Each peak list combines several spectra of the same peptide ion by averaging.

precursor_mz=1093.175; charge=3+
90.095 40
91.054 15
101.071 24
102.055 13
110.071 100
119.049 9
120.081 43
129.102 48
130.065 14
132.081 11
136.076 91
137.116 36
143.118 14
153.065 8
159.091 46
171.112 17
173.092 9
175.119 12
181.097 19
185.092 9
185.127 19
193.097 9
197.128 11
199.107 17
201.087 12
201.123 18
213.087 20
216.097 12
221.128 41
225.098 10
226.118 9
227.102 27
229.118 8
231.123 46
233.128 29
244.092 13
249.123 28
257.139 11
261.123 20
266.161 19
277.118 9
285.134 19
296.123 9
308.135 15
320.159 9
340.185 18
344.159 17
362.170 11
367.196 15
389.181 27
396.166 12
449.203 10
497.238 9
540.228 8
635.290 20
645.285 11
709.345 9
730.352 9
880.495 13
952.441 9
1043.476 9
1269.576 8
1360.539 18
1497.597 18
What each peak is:
* 110.071 = H immonium
* 136.076 = Y immonium
* 120.081 = F immonium
* 635.290 = b11++
* 266.161 = b2
* 1497.597 = y13
* 340.185 = int PEI
* 1360.539 = y12
* 102.055 = E immonium
* 244.092 = int GEG
* 1043.476 = b9
* 730.352 = b6
* 540.228 = int PDTPE
* 1269.576 = b11
Matches:
#1 KHFESTPDTPEIIATIHGEGYRFCGDLED (toss-up, 60%)

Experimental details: organism=Escherichia coli. The experiment used HCD for fragmentation.